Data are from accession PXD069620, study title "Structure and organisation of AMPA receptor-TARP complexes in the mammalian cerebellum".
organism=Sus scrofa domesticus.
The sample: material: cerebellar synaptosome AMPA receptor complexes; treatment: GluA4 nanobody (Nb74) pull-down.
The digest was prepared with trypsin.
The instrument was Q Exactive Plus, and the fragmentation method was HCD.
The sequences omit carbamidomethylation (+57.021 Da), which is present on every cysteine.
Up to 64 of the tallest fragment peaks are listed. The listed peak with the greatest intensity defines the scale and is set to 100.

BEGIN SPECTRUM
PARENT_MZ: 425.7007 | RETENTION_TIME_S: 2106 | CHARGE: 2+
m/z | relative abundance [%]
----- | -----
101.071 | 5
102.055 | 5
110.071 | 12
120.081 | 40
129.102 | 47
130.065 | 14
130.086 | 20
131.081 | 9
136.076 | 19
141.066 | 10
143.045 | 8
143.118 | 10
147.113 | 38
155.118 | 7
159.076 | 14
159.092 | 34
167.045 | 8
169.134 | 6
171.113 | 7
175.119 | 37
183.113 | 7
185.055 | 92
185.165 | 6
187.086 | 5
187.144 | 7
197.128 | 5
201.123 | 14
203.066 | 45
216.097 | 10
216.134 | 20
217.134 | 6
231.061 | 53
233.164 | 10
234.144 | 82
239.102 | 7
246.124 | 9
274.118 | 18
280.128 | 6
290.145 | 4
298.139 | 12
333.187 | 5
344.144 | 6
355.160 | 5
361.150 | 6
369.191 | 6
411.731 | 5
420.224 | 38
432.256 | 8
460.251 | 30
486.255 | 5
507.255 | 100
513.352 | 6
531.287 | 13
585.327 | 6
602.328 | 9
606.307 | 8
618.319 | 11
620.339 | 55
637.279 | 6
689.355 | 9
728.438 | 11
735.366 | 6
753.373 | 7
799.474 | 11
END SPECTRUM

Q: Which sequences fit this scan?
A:
1. DDLSWSK [confident, 99%]

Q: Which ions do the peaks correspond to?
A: 129.102 -> y_1-H2O; 130.086 -> y_1-NH3; 147.113 -> y_1; 159.092 -> imm W; 183.113 -> int(LS-H2O); 201.123 -> int(LS); 203.066 -> a_2; 216.134 -> y_2-H2O; 231.061 -> b_2; 234.144 -> y_2; 246.124 -> int(SW-CO); 274.118 -> int(SW); 344.144 -> b_3; 361.150 -> int(SWS); 420.224 -> y_3; 507.255 -> y_4; 602.328 -> y_5-H2O; 620.339 -> y_5; 735.366 -> y_6

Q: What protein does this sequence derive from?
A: Gamma-aminobutyric acid type B receptor subunit 1 (GABBR1, A0A8D0TW34), residues 561 to 567.

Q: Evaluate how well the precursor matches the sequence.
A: The computed m/z is 425.7007; the error is therefore 0.0 ppm.